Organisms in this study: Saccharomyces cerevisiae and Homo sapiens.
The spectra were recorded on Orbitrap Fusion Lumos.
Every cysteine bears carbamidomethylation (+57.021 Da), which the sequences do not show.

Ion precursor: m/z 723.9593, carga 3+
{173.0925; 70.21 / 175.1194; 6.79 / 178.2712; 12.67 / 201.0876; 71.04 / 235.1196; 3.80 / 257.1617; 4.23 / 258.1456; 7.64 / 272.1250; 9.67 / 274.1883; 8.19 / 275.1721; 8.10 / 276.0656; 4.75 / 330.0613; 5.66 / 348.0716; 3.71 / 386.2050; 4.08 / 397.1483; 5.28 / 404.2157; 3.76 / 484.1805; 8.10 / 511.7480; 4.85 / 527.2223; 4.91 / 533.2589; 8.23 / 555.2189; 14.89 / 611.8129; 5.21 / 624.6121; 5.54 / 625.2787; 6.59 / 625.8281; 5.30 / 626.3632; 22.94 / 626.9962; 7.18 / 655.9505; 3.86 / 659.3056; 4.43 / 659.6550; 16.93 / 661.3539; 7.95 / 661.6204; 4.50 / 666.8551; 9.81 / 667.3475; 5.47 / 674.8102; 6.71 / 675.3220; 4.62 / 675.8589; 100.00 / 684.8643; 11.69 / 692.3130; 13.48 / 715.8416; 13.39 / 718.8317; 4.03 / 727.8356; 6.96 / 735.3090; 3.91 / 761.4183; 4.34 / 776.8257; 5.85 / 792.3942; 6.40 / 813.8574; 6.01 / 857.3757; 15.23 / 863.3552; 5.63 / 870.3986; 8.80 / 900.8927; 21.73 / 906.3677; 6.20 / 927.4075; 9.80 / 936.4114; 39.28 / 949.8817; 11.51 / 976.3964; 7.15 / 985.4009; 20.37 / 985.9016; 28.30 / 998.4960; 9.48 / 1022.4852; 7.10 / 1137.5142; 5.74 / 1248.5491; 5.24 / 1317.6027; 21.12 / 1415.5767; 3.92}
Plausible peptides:
#1 AEASSGDHPT[Phospho]DTEMKEEQK (99%)
Modifications: phosphorylation on T10
Molecular formula: C83H133N24O40PS
Calculated mass: 2168.8569 Da
Mass error: -0.4 ppm
Explained intensity: 54%
Neutral mass: 2168.856 Da
Stretches of unproven order: A1-E2, S5-D7, P9-T10, T12-E13, Q18-K19
Fragment ions: 201.0876: b2 | 173.0925: a2 | 936.4114: y17-H3PO4++ | 985.9016: y17++ iso1 | 900.8927: y16-H3PO4++ | 1317.6027: y11-H3PO4 | 985.4009: y17++ | 857.3757: y15-H3PO4++ | 949.8817: y16++ | 272.1250: b3 | 533.2589: y4 | 275.1721: y2 | 661.3539: y5 | 258.1456: y2-NH3 | 976.3964: y17-H2O++ | 1022.4852: y8 | 727.8356: y12-H3PO4++ | 792.3942: y6 | 906.3677: y15++ | 813.8574: y14-H3PO4++ | 776.8257: y12++ | 1137.5142: y9 | 397.1483: internal SGDH | 511.7480: y8++ | 659.3056: y11-H3PO4++ | 257.1617: y2-H2O | 386.2050: y3-H2O | 1415.5767: y11 | 235.1196: internal HP | 404.2157: y3